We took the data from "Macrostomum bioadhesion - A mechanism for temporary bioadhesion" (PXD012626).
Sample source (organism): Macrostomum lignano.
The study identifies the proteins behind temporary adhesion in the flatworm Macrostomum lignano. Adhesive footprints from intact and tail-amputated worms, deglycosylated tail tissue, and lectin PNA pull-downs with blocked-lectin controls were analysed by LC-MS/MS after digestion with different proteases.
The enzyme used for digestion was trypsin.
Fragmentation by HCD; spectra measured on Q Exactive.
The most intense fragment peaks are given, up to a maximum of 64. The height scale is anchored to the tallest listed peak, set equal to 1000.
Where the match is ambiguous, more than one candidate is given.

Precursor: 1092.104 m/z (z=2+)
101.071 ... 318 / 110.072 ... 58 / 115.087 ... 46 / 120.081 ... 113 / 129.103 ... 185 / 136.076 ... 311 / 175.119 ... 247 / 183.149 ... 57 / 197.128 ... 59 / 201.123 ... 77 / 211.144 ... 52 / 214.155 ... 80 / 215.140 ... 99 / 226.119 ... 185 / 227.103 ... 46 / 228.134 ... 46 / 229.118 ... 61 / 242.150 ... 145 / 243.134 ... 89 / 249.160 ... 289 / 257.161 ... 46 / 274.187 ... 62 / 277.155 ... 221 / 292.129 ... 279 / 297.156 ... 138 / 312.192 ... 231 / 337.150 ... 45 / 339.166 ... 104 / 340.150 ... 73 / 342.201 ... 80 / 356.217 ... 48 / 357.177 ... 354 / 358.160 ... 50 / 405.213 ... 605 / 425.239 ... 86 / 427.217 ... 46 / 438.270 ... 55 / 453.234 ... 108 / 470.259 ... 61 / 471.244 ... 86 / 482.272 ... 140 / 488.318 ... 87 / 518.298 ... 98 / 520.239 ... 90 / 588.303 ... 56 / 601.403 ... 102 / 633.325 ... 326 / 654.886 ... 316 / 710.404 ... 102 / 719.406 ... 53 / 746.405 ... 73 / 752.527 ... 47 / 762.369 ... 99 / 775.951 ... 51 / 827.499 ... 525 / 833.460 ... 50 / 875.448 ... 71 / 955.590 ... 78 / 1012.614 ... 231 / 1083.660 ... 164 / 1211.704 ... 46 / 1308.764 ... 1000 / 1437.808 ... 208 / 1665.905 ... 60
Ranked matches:
  LYQLDIEPQAGKPEITIVR, probability 0.99
Formula: C99H163N25O30
Monoisotopic mass: 2182.1998 Da
Explained intensity: 84%
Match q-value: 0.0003
Neutral mass: 2182.193 Da
Order not fixed by the main ion series: L1-Y2, P13-E14, T16-I17
Fragment assignments:
y12	1308.764
b3	405.213
y7	827.499
int(QLD)	357.177
b5	633.325
immonium Q	101.071
y12++	654.886
immonium Y	136.076
a2	249.160
int(YQ)	292.129
y1	175.119
y9	1012.614
b2	277.155
y13	1437.808
int(PQ)	226.119
y10	1083.660
int(QL)	242.150
int(PQAGK)	482.272
int(PQA)	297.156
y5	601.403
y13-H2O++	710.404
int(IT)	215.140
b4	518.298
int(YQLD)	520.239
int(IE)	243.134
y4	488.318
int(LDIE)	471.244
int(LDI)	342.201
int(QL-CO)	214.155
y8	955.590
int(LD-CO)	201.123
b6	746.405
int(DIE-H2O)	340.150
b7	875.448
y2	274.187
int(LD)	229.118
int(QLDI)	470.259
y15	1665.905
int(IT-H2O)	197.128
y13++	719.406
y14++	775.951
int(DIE)	358.160
y15++	833.460
int(EP)	227.103
y2-NH3	257.161
y11	1211.704